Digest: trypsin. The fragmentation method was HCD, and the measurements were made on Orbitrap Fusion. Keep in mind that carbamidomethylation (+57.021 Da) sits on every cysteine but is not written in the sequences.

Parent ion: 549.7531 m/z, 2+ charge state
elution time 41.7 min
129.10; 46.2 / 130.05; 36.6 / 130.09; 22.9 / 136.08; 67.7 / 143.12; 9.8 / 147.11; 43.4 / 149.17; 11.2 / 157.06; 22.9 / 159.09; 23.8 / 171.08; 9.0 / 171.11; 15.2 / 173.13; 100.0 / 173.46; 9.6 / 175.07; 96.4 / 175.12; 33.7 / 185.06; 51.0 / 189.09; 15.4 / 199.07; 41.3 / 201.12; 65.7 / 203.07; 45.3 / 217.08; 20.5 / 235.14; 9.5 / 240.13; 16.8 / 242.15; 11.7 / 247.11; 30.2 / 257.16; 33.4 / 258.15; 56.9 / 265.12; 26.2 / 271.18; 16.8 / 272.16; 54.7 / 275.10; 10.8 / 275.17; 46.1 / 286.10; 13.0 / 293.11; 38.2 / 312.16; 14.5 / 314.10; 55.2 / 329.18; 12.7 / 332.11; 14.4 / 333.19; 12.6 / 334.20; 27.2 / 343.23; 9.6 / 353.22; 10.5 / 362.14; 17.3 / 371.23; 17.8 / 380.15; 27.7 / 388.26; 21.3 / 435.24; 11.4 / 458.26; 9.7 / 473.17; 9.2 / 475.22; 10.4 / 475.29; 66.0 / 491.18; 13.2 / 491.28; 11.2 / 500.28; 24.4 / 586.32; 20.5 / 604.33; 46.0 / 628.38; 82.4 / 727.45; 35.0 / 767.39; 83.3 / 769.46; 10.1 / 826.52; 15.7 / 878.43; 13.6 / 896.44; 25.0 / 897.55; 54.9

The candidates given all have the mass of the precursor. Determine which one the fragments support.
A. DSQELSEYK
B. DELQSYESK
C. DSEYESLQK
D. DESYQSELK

It's C: DSEYESLQK. Totals of matched b and y ions: 3 for A, 1 for B, 9 for C and 4 for D.

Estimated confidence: confident, 99%
Peaks accounted for: a2 (175.07), y6 (767.39), imm(Y) (136.08), y4 (475.29), y2-NH3 (258.15), b3-H2O (314.10), b2-H2O (185.06), y1-H2O (129.10), y2 (275.17), y5 (604.33), b2 (203.07), y1 (147.11), internal-SE-H2O (199.07), internal-EY (293.11), y2-H2O (257.16), internal-SEY (380.15), internal-EY-CO (265.12), y7 (896.44), y1-NH3 (130.09), y3 (388.26), internal-SE (217.08), y5-H2O (586.32), y3-NH3 (371.23), internal-SEY-H2O (362.14), internal-SE-CO (189.09), b3 (332.11), y7-H2O (878.43), internal-SLQ (329.18), internal-LQ (242.15), internal-EY-H2O (275.10), y4-NH3 (458.26)
Probably mixed in: TVAVVPVERK/2 at m/z 549.34, with b2 (201.12), b3 (272.16), y5 (628.38), y6 (727.45), y7 (826.52), y8 (897.55)